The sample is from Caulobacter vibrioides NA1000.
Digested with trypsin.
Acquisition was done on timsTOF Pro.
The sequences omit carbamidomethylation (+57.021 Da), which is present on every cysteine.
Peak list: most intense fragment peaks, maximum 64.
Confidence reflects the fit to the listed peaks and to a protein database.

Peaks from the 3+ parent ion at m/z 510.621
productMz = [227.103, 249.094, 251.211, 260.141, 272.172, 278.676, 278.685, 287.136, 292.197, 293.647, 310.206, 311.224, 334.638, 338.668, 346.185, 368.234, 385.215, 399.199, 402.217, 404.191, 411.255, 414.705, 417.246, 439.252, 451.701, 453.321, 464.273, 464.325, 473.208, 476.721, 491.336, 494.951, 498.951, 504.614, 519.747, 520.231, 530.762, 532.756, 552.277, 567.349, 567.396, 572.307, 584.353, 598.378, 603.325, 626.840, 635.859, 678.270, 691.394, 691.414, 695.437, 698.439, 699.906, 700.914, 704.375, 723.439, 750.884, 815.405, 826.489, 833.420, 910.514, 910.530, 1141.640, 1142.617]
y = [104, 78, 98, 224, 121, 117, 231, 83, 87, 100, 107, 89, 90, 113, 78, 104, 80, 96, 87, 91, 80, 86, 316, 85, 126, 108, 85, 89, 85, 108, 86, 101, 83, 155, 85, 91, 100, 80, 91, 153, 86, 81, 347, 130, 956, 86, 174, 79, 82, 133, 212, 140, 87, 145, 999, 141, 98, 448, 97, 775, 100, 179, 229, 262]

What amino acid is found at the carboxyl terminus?
Arginine (R)

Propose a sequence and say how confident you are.
MKKPVLETWLER
Match probability: 99%
Next best: none close

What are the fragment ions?
y3	417.246
y4	603.325
y5	704.375
y6	833.420
y9	1142.617
y10++	635.859
y11++	699.906
b2	260.141
b5	584.353
b7	826.489
b8++	464.273
y2-NH3	287.136
y4-NH3++	293.647
y6-H2O	815.405
y11-NH3++	691.394
b8-NH3	910.514
p-H2O+++	504.614
int(PVLE)	439.252
int(KKPV)	453.321

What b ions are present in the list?
b2, b5, b7 and b8.

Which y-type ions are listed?
y3, y4, y5, y6, y9, y10 and y11.